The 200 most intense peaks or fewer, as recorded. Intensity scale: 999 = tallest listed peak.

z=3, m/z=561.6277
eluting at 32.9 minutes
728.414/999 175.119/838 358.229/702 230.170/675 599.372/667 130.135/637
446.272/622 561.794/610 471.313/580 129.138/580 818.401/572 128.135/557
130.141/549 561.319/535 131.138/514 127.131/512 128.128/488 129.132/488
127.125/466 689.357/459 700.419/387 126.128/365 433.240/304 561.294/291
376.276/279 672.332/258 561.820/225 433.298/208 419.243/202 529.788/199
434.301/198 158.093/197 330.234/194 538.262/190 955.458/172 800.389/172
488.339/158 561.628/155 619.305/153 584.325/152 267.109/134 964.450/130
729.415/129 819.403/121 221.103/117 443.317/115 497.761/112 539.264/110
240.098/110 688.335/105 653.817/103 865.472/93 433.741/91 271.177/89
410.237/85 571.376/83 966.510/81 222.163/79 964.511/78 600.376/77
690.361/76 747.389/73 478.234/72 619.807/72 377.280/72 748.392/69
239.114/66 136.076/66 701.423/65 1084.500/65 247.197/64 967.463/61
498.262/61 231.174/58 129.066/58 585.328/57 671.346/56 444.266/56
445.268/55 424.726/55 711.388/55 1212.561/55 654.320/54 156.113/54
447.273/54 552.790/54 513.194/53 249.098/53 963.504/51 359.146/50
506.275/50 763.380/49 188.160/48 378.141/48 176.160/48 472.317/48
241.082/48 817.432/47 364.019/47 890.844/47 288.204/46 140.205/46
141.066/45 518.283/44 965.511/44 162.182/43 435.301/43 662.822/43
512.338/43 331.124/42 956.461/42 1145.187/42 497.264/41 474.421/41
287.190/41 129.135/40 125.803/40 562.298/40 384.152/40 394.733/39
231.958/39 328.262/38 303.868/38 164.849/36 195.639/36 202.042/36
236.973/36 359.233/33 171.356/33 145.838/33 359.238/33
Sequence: (tmt)-QIQEHEQDSALR (99%)
Molecular formula: C67[13C]4H116N21[15N]O25
Monoisotopic mass: 1681.8587 Da
Error: +1.6 ppm
Backbone bonds with an ion: 10 of 11
From protein: Serine/threonine-protein kinase TAO2 (Taok2, Q6ZQ29)
Position in protein: 485-496
Fragment annotation: y1 at 175.119; y2 at 288.204; y3 at 359.238; y4 at 446.272; y6 at 689.357; y7 at 818.401; y8 at 955.458; y8++ at 478.234; y9 at 1084.500; y10 at 1212.561; b1 at 358.229; b2 at 471.313; b3 at 599.372; b4 at 728.414; b5 at 865.472; b5++ at 433.240; b6++ at 497.761; b8++ at 619.305; b9++ at 662.822; y1-NH3 at 158.093; y2-NH3 at 271.177; y6-H2O at 671.346; y6-NH3 at 672.332; y7-H2O at 800.389; b4-NH3 at 711.388; b5-NH3++ at 424.726; b7-H2O++ at 552.790; b9-H2O++ at 653.817; a1 at 330.234; a2 at 443.317; a3 at 571.376; a4 at 700.419; p+++ at 561.628; internal EH-CO at 239.114; internal EH-H2O at 249.098; internal EH at 267.109; internal QDS at 331.124; tag ion at 230.170; reporter ion at 126.128; reporter ion at 127.125; reporter ion at 127.131; reporter ion at 128.128; reporter ion at 128.135; reporter ion at 129.132; reporter ion at 129.135; reporter ion at 129.138; reporter ion at 130.135; reporter ion at 130.141; reporter ion at 131.138; tag ion isotope at 231.174; b1 isotope at 359.233; b5++ isotope at 433.741; y4 isotope at 447.273; b2 isotope at 472.317; b6++ isotope at 498.262; b3 isotope at 600.376; b8++ isotope at 619.807; b9-H2O++ isotope at 654.320; y6 isotope at 690.361; a4 isotope at 701.423; b4 isotope at 729.415; y7 isotope at 819.403; y8 isotope at 956.461

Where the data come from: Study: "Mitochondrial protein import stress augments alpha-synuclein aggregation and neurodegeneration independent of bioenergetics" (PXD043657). Species of origin: Mus musculus. Conditions of this sample: material: spinal cord, Triton X-100 insoluble fraction; extract: 0.5% Triton X-100 insoluble fraction. Cleavage enzyme: trypsin. Analysis was carried out on Orbitrap Fusion Lumos.